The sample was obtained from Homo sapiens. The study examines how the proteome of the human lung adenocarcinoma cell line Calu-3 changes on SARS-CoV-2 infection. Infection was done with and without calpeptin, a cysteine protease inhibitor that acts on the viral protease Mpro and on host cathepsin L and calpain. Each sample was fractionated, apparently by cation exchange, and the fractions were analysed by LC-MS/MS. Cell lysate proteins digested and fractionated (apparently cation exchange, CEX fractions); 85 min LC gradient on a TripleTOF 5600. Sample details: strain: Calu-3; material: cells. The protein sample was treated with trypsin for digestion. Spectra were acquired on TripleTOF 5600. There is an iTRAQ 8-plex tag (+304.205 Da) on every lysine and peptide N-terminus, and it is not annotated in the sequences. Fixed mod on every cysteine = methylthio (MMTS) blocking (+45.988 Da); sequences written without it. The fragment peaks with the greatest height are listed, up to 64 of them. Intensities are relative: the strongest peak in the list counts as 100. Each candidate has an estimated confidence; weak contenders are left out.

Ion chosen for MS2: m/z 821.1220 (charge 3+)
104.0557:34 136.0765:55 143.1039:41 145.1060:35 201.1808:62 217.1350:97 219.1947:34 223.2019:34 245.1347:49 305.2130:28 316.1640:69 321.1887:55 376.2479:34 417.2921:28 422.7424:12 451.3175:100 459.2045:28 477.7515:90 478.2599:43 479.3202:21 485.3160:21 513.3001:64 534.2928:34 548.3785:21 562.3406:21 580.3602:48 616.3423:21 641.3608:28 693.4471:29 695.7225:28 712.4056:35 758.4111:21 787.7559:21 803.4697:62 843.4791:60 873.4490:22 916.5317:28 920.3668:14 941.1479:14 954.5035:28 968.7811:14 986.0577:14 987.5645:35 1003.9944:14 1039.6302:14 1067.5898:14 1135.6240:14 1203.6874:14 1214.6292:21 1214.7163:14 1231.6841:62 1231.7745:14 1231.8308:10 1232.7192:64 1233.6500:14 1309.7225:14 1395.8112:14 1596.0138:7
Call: AHQANQLYPFAISLIESVR
Conf.: 99%
Modifications: only the fixed ones
Calculated mass: 2460.3432 Da
Bonds covered: 11 of 18
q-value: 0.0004
Protein: Cytoplasmic dynein 1 heavy chain 1 (DYNC1H1, Q14204)
Location: 768-786
Protein's organism: Homo sapiens
Neutral mass: 2460.344 Da
Order not shown by the fragments: N5-Q6, P9-F10, L14-R19
What each peak is: [(136.0765, "Y immonium"), (316.1640, "internal PFA"), (321.1887, "b3^2"), (376.2479, "b1"), (477.7515, "b6^2"), (485.3160, "a2"), (513.3001, "b2"), (534.2928, "b7^2"), (616.3423, "y11^2"), (641.3608, "b3"), (712.4056, "b4"), (803.4697, "y7"), (873.4490, "b13^2"), (916.5317, "y8"), (954.5035, "b6"), (987.5645, "y9"), (1067.5898, "b7"), (1135.6240, "b18-NH3^2"), (1231.6841, "y11")]